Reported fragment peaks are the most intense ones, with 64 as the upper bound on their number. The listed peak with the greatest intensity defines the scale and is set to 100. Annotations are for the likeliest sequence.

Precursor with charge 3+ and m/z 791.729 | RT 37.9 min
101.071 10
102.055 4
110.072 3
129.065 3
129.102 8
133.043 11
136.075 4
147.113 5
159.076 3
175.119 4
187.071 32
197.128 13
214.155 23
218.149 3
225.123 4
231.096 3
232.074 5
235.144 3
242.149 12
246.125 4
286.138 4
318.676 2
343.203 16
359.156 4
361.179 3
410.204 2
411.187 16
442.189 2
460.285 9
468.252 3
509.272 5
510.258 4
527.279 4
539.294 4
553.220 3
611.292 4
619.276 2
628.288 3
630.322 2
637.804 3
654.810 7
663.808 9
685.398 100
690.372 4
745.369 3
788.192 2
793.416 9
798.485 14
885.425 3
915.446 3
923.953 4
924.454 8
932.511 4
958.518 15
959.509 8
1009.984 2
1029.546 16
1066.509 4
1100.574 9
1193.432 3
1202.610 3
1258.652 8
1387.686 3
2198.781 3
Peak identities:
m/z 685.40: y6+
m/z 187.07: internal GE
m/z 214.16: a2+
m/z 411.19: b4-NH3+
m/z 343.20: y6++
m/z 1029.55: y9+
m/z 958.52: y8+
m/z 798.49: y7+
m/z 242.15: b2+
m/z 133.04: immonium C(cam)
m/z 101.07: a1+
m/z 1100.57: y10+
m/z 460.29: y4+
m/z 1258.65: y12+
m/z 924.45: y17++ M+1
m/z 232.07: internal AC(+57.02)
m/z 509.27: b5-H2O+
m/z 510.26: b5-NH3+
m/z 923.95: y17++
m/z 359.16: internal TEQ
m/z 225.12: b2-NH3+
m/z 102.06: immonium E
m/z 611.29: b6-NH3+
m/z 527.28: b5+
m/z 1066.51: y20++
m/z 286.14: internal GEV
m/z 915.45: y17-NH3++
m/z 885.43: b8+
m/z 231.10: internal TE
m/z 1387.69: y13+
m/z 159.08: internal GT
m/z 410.20: b4-H2O+
Proposed sequence: QLGEVTEQTEGTAAC(+57.02)IPQKAKN
P(correct): 99%
Modified residues: carbamidomethylation on C15; Elemental formula: C98H165N29O37S; Theoretical neutral mass: 2372.1642 Da; Bonds covered: 11 of 21; Precursor neutral mass: 2372.165 Da

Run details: Sample from Homo sapiens. Experimental condition: extract: K-GG peptide immunoprecipitation; dose: 15 mg protein input. The fragments were produced by HCD.